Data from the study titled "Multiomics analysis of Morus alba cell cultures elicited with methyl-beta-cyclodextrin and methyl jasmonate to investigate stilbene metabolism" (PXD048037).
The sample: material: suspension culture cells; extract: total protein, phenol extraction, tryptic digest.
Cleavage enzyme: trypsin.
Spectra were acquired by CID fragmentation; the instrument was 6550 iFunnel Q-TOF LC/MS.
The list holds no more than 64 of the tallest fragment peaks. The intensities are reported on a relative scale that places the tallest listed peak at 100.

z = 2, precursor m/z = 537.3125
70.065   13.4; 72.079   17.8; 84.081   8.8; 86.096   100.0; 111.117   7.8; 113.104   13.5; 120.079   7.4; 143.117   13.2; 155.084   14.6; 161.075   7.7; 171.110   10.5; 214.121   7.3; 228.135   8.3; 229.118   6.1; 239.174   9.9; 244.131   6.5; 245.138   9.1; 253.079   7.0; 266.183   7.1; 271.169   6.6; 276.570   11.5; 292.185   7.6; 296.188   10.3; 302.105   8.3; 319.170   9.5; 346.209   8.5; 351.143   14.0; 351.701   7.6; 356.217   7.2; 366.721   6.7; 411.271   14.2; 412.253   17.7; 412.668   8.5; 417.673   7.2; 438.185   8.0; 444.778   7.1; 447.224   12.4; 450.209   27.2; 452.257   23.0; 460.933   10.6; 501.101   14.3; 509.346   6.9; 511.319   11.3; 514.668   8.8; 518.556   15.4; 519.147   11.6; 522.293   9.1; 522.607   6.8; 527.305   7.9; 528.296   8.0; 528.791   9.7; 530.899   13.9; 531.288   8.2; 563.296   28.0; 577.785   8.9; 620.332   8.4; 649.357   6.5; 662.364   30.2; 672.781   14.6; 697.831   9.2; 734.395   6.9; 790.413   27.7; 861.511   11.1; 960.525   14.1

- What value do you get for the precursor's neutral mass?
  1072.610 Da, which is the difference m/z − 1.00728 multiplied by 2.

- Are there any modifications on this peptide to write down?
  No, none.

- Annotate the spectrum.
  imm. V at 72.08, imm. L/I at 86.10, a2 at 143.12, b2 at 171.11, b3-H2O at 266.18, y3 at 319.17, b5 at 412.25, y4 at 450.21, y9²⁺ at 452.26, b6 at 511.32, prec-H2O²⁺ at 528.30, prec-NH3²⁺ at 528.79, y5 at 563.30, y6 at 662.36, y8 at 790.41, y10 at 960.53

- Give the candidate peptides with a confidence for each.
  LGLGAVIMGSR
Match confidence: near certain
Close rivals: none

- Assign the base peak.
  The signal at m/z 86.096 is annotated imm. L/I: the immonium ion of leucine or isoleucine.

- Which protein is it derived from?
  UspA domain-containing protein (L484_004891, W9S5M3, Morus notabilis), residues 144 to 154.

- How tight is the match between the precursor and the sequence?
  A theoretical m/z of 537.3104 puts the error at +3.9 ppm.

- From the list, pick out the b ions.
  b2, b5 and b6.